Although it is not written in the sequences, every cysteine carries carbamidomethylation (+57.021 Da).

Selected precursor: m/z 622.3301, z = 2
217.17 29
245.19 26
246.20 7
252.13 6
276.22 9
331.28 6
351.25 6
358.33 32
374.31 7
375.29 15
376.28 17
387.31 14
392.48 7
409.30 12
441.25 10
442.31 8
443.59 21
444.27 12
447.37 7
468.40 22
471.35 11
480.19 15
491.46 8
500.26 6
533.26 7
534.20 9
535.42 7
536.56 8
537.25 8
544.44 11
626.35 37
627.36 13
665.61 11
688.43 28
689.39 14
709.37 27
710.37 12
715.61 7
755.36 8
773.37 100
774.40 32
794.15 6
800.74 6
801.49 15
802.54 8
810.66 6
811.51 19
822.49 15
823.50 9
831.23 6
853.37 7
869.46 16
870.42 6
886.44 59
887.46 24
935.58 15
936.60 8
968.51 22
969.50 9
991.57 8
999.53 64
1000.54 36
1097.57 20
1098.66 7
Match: MILLM[Oxidation]GGHVEK 99%
Modifications: oxidation on M5 | Monoisotopic mass: 1242.6465 Da | Mass error: -0.6 ppm | Precursor neutral mass: 1242.646 Da | Order not shown by the fragments: M1-I2, G6-H8
What each peak is:
773.37	y7
999.53	y9
886.44	y8
626.35	y6
1000.54	y9 13C
358.33	b3
774.40	y7 13C
217.17	a2
245.19	b2
887.46	y8 13C
968.51	b9
1097.57	b10
869.46	b8
375.29	y3
387.31	y7++
627.36	y6 13C
471.35	b4
969.50	b9 13C
276.22	y2
755.36	y7-H2O
1098.66	b10 13C
870.42	b8 13C
500.26	y9++

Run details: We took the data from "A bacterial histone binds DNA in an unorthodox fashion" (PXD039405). Recorded for this sample: organism: Bdellovibrio bacteriovorus; material: cells; extract: sucrose gradient top fraction (soluble cytosolic proteins); method: LTQ Orbitrap Velos, CID, 120 min stepped gradient. Proteins were digested with trypsin. These are CID spectra. Low-resolution MS/MS; allow 0.5 m/z on fragment masses.